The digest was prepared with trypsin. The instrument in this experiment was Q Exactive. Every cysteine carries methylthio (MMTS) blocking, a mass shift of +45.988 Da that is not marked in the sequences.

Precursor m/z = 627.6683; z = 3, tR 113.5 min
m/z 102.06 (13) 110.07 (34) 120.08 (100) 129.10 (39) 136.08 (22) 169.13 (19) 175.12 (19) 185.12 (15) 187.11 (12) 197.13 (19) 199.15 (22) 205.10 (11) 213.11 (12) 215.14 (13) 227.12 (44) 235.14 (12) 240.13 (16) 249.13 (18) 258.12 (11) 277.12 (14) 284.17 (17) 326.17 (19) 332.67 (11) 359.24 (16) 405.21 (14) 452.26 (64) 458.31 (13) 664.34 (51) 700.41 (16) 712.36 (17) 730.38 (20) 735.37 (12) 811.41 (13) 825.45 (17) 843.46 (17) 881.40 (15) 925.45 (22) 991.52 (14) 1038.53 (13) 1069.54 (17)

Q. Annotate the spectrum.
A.
a1: 102.06
H immonium: 110.07
F immonium: 120.08
b2-H2O: 240.13
y2: 284.17
internal PEV: 326.17
y6++: 332.67
b3: 405.21
y4: 452.26
y6: 664.34
b6-H2O: 712.36
b6: 730.38
y7: 811.41
b7-H2O: 825.45
b7: 843.46
y8: 925.45
y9: 1038.53

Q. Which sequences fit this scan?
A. EKFPEVIINFPDPAHK - firm

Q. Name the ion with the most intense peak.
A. At m/z 120.08: F immonium, corresponding to the immonium ion of phenylalanine.